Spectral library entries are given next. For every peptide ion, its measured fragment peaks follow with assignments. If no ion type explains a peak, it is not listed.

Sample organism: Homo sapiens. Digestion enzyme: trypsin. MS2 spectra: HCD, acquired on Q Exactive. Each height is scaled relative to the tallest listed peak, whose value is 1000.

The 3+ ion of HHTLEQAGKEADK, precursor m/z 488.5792
• (101.071,243) [imm(Q)]
• (102.055,121) [imm(E)]
• (110.071,1000) [imm(H)]
• (129.066,59) [internal-AG]
• (129.102,836) [y1-H2O]
• (130.086,365) [y1-NH3]
• (147.113,363) [y1]
• (186.123,81) [internal-GK]
• (187.144,165) [internal-TL-CO]
• (215.139,91) [internal-TL]
• (239.113,103) [internal-HT]
• (247.129,73) [a2]
• (262.139,106) [y2]
• (275.125,545) [b2]
• (295.657,55) [y5^2]
• (309.653,174) [b5^2]
• (324.171,66) [y6^2]
• (333.177,122) [y3]
• (359.687,89) [y7^2]
• (364.677,49) [b6-H2O^2]
• (373.681,161) [b6^2]
• (376.172,133) [b3]
• (386.203,55) [internal-AGKE]
• (414.713,70) [y8-H2O^2]
• (415.207,156) [y8-NH3^2]
• (442.890,102) [y12^3]
• (443.228,103) [y12^3 iso1]
• (444.207,84) [y4-H2O]
• (462.218,205) [y4]
• (479.233,112) [y9-H2O^2]
• (481.239,53) [internal-HTLE]
• (482.579,101) [prec-H2O^3]
• (482.907,103) [prec-NH3^3]
• (557.275,44) [b10-H2O^2]
• (595.306,103) [y11^2]
• (600.287,122) [b5-H2O]
• (618.298,245) [b5]
• (629.321,57) [y6-H2O]
• (647.334,359) [y6]
• (654.831,134) [y12-H2O^2]
• (659.311,90) [b12^2]
• (663.833,106) [y12^2]
• (718.372,334) [y7]
• (728.344,42) [b6-H2O]
• (746.356,90) [b6]
• (817.390,41) [b7]
• (829.407,136) [y8-NH3]
• (846.436,75) [y8]
• (874.408,54) [b8]
• (975.476,98) [y9]
P(correct): 99%

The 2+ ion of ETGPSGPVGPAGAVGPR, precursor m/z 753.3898
• (127.087,80) [internal-GP-CO]
• (129.101,75) [internal-VG-CO]
• (155.081,103) [internal-GP]
• (157.097,35) [internal-VG]
• (167.081,38) [internal-PS-H2O]
• (169.133,91) [internal-PV-CO]
• (175.119,36) [y1]
• (185.092,45) [internal-PS]
• (197.128,36) [internal-PV]
• (203.100,18) [a2]
• (213.087,23) [b2-H2O]
• (224.102,83) [internal-GPS-H2O]
• (226.117,18) [internal-GPA]
• (242.112,83) [internal-GPS]
• (254.149,36) [internal-GPV]
• (270.109,20) [b3-H2O]
• (272.172,39) [y2]
• (299.133,34) [internal-GPSG]
• (311.170,29) [internal-GPVG]
• (312.167,21) [y3-NH3]
• (329.192,151) [y3]
• (339.166,36) [internal-PSGP]
• (367.161,25) [b4-H2O]
• (428.262,54) [y4]
• (438.236,28) [internal-PSGPV]
• (454.193,80) [b5-H2O]
• (489.280,135) [y11^2]
• (495.256,50) [internal-PSGPVG]
• (499.300,22) [y5]
• (511.213,121) [b6-H2O]
• (517.790,78) [y12^2]
• (529.223,48) [b6]
• (556.321,88) [y6]
• (600.826,17) [y14-H2O^2]
• (608.266,34) [b7-H2O]
• (609.832,149) [y14^2]
• (629.342,23) [y15-H2O^2]
• (638.344,200) [y15^2]
• (707.332,56) [b8-H2O]
• (724.409,513) [y8]
• (764.357,35) [b9-H2O]
• (781.430,1000) [y9]
• (880.500,107) [y10]
• (977.552,659) [y11]
• (1034.574,320) [y12]
• (1121.606,136) [y13]
• (1218.653,36) [y14]
• (1275.683,37) [y15]
P(correct): 99%

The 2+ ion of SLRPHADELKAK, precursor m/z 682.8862
• (101.108,18) [imm(K)]
• (102.056,20) [imm(E)]
• (110.071,82) [imm(H)]
• (112.087,39) [imm(R-NH3)]
• (129.102,1000) [y1-H2O]
• (130.086,64) [y1-NH3]
• (147.113,182) [y1]
• (173.129,31) [a2]
• (200.139,110) [y2-H2O]
• (201.124,58) [b2]
• (218.150,469) [y2]
• (235.119,20) [internal-PH]
• (242.186,69) [internal-LK]
• (328.234,49) [y3-H2O]
• (329.229,25) [a3]
• (346.245,154) [y3]
• (357.224,281) [b3]
• (389.203,77) [b7^2]
• (442.268,31) [internal-ELKA]
• (453.725,329) [b8^2]
• (459.328,113) [y4]
• (504.778,27) [y9^2]
• (510.268,173) [b9^2]
• (565.305,37) [b10-H2O^2]
• (574.314,275) [b10^2]
• (588.371,148) [y5]
• (591.338,56) [b5]
• (600.829,385) [b11-H2O^2]
• (609.833,744) [b11^2]
• (634.382,22) [a6]
• (662.370,72) [b6]
• (663.312,35) [internal-PHADEL]
• (673.884,186) [prec-H2O^2]
• (674.381,219) [prec-H2O^2 iso1]
• (774.431,32) [y7]
• (777.401,365) [b7]
• (906.443,404) [b8]
• (991.528,130) [y9-NH3]
• (1002.498,22) [b9-NH3]
• (1008.548,178) [y9]
• (1019.526,551) [b9]
• (1147.624,389) [b10]
• (1218.658,57) [b11]
P(correct): 99%

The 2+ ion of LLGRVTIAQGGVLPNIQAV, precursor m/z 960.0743
• (184.109,22) [internal-PN-CO]
• (200.103,33) [internal-AQ]
• (200.139,13) [internal-NI-CO]
• (212.103,278) [internal-PN]
• (228.134,18) [internal-NI]
• (242.150,68) [internal-IQ]
• (299.172,121) [y3-H2O]
• (313.187,29) [internal-IAQ]
• (317.181,58) [y3]
• (325.187,231) [internal-LPN]
• (327.204,14) [internal-GGVL]
• (430.266,27) [y4]
• (440.298,18) [b4]
• (453.245,231) [internal-PNIQ]
• (524.283,138) [internal-PNIQA]
• (533.822,31) [b11^2]
• (539.365,17) [b5]
• (574.352,15) [b12-H2O^2]
• (583.358,44) [b12^2]
• (624.334,47) [y6-NH3]
• (640.414,27) [b6]
• (641.361,307) [y6]
• (725.503,29) [a7]
• (737.414,12) [y7-NH3]
• (745.448,14) [b15^2]
• (753.499,67) [b7]
• (754.441,84) [y7]
• (801.987,52) [b16^2]
• (824.537,62) [b8]
• (857.512,49) [b17-NH3^2]
• (901.536,21) [b18^2]
• (924.601,14) [a9]
• (952.597,103) [b9]
• (1009.613,30) [b10]
• (1066.641,49) [b11]
• (1137.711,132) [a12]
• (1165.706,300) [b12]
• (1250.794,306) [a13]
• (1261.769,17) [b13-NH3]
• (1278.790,1000) [b13]
• (1489.886,85) [b15]
• (1574.975,111) [a16]
• (1602.969,122) [b16]
P(correct): 99%